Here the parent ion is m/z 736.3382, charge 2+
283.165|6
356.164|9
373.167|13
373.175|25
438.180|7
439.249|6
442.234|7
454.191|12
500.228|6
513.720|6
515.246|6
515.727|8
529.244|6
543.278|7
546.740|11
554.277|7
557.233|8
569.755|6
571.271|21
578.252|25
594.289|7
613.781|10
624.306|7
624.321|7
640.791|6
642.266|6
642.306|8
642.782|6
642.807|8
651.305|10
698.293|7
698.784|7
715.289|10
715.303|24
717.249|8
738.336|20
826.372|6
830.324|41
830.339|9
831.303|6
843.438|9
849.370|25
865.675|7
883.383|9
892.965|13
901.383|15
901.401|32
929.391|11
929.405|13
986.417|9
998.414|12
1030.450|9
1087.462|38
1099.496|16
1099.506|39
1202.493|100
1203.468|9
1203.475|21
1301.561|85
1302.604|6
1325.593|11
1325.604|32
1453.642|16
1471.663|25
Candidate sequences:
1. GIVDGEYDHLPEGA (confidence 99%)
Precursor error: -0.6 ppm
Matched intensity: 50%
Cleavages seen: 10 of 13
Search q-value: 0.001
Protein match: ATP synthase subunit beta (atpD, Q9A2V9)
Organism: Caulobacter vibrioides
Peak identities:
y4	373.175
y7	738.336
y8	901.401
y9	1030.450
y9²⁺	515.727
y10	1087.462
y11	1202.493
y12	1301.561
b5	442.234
b6	571.271
b8	849.370
b9	986.417
b10	1099.506
b12	1325.604
y8-H2O	883.383
a6	543.278
p	1471.663

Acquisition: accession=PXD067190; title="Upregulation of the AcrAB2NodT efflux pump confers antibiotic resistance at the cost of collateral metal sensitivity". Taxonomy: Caulobacter vibrioides. Conditions of this sample: material: whole cells (total protein fraction). Peptides were generated by digestion with trypsin. Acquired on timsTOF Pro.